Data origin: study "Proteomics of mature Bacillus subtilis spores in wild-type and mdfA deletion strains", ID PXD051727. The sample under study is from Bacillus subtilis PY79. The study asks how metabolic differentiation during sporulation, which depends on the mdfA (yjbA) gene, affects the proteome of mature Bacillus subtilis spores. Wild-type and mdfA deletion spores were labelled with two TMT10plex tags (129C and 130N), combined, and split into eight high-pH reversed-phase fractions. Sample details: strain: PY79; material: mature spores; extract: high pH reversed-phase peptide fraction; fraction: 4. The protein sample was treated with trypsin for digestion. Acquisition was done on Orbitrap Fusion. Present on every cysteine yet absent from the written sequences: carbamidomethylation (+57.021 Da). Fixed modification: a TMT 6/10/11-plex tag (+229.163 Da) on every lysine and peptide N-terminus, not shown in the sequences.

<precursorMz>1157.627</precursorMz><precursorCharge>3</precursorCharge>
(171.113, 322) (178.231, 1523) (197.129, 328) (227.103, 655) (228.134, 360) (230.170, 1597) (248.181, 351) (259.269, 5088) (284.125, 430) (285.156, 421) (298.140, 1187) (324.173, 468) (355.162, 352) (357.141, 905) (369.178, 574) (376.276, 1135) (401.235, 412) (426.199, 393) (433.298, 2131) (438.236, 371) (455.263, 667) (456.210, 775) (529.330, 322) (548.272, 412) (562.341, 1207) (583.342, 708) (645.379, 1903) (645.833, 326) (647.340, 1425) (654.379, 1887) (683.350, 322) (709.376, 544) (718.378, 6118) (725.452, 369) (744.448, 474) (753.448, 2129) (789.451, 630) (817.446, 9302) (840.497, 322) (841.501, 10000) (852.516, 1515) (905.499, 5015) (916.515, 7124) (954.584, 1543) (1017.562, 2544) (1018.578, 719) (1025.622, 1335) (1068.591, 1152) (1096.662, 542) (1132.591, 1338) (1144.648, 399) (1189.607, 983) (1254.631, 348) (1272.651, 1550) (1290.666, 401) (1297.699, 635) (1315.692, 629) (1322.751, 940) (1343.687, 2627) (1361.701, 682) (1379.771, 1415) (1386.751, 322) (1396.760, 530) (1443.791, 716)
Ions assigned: 376.276: y1; 433.298: y2; 562.341: y3; 709.376: y4; 905.499: y6; 1018.578: y7; 1386.751: y11; 401.235: b2; 548.272: b3; 647.340: b4; 718.378: b5; 817.446: b6; 916.515: b7; 1017.562: b8; 1132.591: b9; 1189.607: b10; 1290.666: b11; 1361.701: b12; 645.379: y4-CH4SO; 744.448: y5-CH4SO; 841.501: y6-CH4SO; 954.584: y7-CH4SO; 1025.622: y8-CH4SO; 1096.662: y9-CH4SO; 1322.751: y11-CH4SO; 1379.771: y12-CH4SO; 583.342: b4-CH4SO; 654.379: b5-CH4SO; 753.448: b6-CH4SO; 852.516: b7-CH4SO; 1068.591: b9-CH4SO; 1272.651: b11-H2O; 1297.699: b12-CH4SO; 1343.687: b12-H2O; 1396.760: b13-CH4SO; 789.451: a6; 171.113: int(VA); 197.129: int(PV); 227.103: int(PE); 228.134: int(NI); 284.125: int(GPE); 285.156: int(LGN); 298.140: int(PEA); 355.162: int(GPEA); 369.178: int(PEAA); 230.170: tag ion
Proposed peptides:
1. GNM[Oxidation]VAVVTDGTAVLGLGNIGPEAALPVM[Oxidation]EGK 0.99
Modifications: oxidation on M3 and oxidation on M28 | Species: Bacillus subtilis | Precursor neutral mass: 3469.859 Da